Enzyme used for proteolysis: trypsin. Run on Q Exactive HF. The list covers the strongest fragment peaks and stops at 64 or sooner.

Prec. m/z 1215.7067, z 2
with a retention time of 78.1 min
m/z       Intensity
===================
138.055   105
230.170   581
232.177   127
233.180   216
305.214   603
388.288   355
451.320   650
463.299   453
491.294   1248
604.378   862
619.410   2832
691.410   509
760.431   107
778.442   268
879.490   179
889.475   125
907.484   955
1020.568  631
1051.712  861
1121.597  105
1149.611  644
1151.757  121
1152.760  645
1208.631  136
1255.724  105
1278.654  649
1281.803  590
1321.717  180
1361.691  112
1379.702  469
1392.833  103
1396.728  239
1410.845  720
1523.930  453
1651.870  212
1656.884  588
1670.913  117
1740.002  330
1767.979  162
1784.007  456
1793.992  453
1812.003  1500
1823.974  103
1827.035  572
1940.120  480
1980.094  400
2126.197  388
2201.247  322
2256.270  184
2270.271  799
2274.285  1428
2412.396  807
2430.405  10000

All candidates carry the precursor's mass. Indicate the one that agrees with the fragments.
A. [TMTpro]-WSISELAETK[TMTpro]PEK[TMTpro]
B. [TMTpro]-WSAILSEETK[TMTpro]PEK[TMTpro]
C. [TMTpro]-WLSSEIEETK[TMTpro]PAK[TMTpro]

C ([TMTpro]-WLSSEIEETK[TMTpro]PAK[TMTpro]). Matched b and y ions: 12 for A, 6 for B and 21 for C.

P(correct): 0.99
Marked peaks: 451.320 y1 | 619.410 y3 | 1051.712 y4 | 1152.760 y5 | 1281.803 y6 | 1410.845 y7 | 1523.930 y8 | 1740.002 y10 | 1827.035 y11 | 1940.120 y12 | 491.294 b1 | 604.378 b2 | 691.410 b3 | 778.442 b4 | 907.484 b5 | 1020.568 b6 | 1149.611 b7 | 1278.654 b8 | 1379.702 b9 | 1812.003 b10 | 1980.094 b12 | 1392.833 y7-H2O | 760.431 b4-H2O | 889.475 b5-H2O | 1361.691 b9-H2O | 1793.992 b10-H2O | 463.299 a1 | 879.490 a5 | 1784.007 a10 | 2430.405 parent | 305.214 whole tag